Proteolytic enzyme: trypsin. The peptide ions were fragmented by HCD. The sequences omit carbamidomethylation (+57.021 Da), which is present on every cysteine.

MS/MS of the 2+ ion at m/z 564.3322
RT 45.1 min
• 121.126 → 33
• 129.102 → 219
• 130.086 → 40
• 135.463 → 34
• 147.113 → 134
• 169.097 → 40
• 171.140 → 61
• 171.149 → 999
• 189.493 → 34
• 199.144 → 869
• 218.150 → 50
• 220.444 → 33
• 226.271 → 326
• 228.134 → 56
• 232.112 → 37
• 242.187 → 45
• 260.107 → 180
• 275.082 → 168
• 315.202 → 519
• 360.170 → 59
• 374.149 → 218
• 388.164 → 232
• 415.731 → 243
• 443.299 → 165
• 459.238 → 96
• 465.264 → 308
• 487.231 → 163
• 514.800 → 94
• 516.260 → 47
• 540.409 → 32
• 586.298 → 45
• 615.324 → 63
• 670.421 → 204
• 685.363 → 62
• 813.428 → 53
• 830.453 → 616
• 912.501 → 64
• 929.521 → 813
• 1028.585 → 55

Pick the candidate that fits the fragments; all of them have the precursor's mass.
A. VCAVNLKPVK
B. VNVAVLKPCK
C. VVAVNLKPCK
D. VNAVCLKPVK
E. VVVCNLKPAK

E, VVVCNLKPAK. b and y ions that find a matching peak: 4 for A, 3 for B, 6 for C, 3 for D and 13 for E.

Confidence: 0.99
Explained peaks: y1+ +K at 147.113; y2+ +A at 218.150; y3+ +P at 315.202; y4+ +K at 443.299; y6+ +NL at 670.421; y7+ +C at 830.453; y7++ at 415.731; y8+ +V at 929.521; y8++ at 465.264; y9+ +V at 1028.585; y9++ at 514.800; b2+ +VV at 199.144; b6+ at 685.363; y1-H2O+ at 129.102; y1-NH3+ at 130.086; y7-NH3+ at 813.428; y8-NH3+ at 912.501; a2+ at 171.149; int. PA at 169.097; int. NL at 228.134; int. VC-CO at 232.112; int. LK at 242.187; int. VC at 260.107; int. CN at 275.082; int. VCN at 374.149; int. CNL at 388.164; int. VCNL at 487.231; int. CNLK at 516.260